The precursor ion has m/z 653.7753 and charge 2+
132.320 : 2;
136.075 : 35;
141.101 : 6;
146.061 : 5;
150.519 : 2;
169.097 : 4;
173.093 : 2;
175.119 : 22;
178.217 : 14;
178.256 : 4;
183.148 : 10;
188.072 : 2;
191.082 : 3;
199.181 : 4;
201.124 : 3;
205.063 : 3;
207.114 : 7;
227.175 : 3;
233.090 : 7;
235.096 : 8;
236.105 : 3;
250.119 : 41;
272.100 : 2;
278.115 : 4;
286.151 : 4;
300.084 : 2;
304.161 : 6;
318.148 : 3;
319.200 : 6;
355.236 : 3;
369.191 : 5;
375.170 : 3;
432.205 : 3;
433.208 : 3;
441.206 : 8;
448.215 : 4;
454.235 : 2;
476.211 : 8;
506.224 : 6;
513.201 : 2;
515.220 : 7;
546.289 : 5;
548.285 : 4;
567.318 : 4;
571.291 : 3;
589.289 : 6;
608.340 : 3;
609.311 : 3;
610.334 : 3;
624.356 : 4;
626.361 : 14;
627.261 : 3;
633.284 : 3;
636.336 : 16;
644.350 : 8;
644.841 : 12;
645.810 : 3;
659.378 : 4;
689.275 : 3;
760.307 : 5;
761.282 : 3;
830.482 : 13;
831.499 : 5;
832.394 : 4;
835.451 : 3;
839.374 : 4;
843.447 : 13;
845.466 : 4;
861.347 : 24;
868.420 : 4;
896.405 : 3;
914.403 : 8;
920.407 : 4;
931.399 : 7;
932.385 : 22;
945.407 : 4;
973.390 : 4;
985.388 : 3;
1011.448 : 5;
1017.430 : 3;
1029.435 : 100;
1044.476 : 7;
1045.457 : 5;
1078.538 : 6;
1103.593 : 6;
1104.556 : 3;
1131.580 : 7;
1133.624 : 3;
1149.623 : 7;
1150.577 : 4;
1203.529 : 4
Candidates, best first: no confident match
Measured neutral mass: 1305.536 Da

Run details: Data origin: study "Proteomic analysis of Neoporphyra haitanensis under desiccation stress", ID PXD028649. Origin (species): Pyropia haitanensis. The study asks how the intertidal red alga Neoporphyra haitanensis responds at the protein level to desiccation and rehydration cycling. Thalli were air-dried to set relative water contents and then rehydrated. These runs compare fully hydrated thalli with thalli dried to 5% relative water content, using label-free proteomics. Experimental condition: material: thalli; treatment: desiccation to 5% relative water content. Cleavage enzyme: trypsin. Fragment spectra were generated by HCD and measured on Orbitrap Fusion Lumos.